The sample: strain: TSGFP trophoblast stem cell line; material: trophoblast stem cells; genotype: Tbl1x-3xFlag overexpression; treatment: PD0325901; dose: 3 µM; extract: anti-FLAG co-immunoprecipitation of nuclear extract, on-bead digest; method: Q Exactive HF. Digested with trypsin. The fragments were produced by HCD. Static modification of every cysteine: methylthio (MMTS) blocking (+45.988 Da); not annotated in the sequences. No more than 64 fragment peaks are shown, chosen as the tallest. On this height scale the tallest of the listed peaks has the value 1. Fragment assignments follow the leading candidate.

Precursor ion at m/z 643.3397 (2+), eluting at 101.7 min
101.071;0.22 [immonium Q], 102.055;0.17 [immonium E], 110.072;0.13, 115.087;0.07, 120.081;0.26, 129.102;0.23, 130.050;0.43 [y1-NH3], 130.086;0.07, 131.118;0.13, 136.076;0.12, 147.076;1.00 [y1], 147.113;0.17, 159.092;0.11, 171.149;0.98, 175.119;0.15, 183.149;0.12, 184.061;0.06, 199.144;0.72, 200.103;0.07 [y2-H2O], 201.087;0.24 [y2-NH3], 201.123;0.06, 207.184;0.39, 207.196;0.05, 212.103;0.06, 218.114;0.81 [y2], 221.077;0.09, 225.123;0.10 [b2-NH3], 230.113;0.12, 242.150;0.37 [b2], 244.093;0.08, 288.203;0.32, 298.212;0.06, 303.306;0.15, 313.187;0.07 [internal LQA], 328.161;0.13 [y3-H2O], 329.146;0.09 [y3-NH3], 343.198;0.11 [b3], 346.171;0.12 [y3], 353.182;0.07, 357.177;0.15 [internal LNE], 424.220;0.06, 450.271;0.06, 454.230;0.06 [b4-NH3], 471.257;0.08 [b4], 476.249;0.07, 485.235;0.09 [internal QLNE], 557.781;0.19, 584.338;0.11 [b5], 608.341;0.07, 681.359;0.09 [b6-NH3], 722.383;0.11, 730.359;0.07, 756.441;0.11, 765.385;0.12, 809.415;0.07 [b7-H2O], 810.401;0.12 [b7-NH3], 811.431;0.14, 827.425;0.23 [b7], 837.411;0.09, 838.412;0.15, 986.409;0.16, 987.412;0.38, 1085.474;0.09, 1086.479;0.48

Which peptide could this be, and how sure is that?
LQTQLNELQAQ
How sure: 99%
Alternatives: none found

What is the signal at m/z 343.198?
That's b3 at m/z 343.198, in other words the first 3 residues (LQT), charge 1+.

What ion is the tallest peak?
m/z 147.076 is labelled y1, which refers to the last residue (Q), charge 1+.